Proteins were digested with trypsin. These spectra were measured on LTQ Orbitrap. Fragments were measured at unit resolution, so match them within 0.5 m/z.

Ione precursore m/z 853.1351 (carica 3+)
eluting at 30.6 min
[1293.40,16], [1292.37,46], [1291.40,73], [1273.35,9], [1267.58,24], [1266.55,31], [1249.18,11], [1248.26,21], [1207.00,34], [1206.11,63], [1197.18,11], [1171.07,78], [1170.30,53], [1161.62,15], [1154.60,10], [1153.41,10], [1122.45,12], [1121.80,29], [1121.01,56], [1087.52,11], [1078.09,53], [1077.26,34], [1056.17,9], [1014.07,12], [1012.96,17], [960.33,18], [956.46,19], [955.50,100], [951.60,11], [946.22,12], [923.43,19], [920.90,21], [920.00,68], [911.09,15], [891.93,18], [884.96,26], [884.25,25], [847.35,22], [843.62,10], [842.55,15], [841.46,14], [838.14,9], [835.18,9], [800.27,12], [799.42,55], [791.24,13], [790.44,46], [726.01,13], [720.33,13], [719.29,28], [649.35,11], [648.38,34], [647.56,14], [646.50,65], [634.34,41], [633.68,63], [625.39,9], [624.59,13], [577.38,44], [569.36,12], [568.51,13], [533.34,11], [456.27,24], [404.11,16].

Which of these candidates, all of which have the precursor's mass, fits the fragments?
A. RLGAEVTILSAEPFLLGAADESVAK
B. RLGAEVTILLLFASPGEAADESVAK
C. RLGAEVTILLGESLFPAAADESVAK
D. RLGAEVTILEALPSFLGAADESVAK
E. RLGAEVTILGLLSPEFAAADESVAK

Best fit: D
Matching b and y ions: 16 for A, 14 for B, 14 for C, 23 for D and 14 for E.

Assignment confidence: high
Assignments: 955.50 (b19^2) | 1171.07 (b23^2) | 1291.40 (y13) | 920.00 (b18^2) | 646.50 (y13^2) | 1206.11 (b24^2) | 633.68 (b12^2) | 1121.01 (b22^2) | 799.42 (b15^2) | 790.44 (y8) | 1292.37 (y13 13C) | 577.38 (b11^2) | 648.38 (y6) | 1266.55 (b12) | 719.29 (y7) | 884.96 (b17^2) | 1267.58 (b12 13C) | 847.35 (y9) | 960.33 (y10) | 1012.96 (b20^2) | 404.11 (y4) | 1161.62 (b23-H2O^2) | 911.09 (b18-H2O^2) | 726.01 (b14^2) | 720.33 (y7 13C) | 1197.18 (b24-H2O^2) | 649.35 (y6 13C) | 533.34 (y5) | 1153.41 (b11)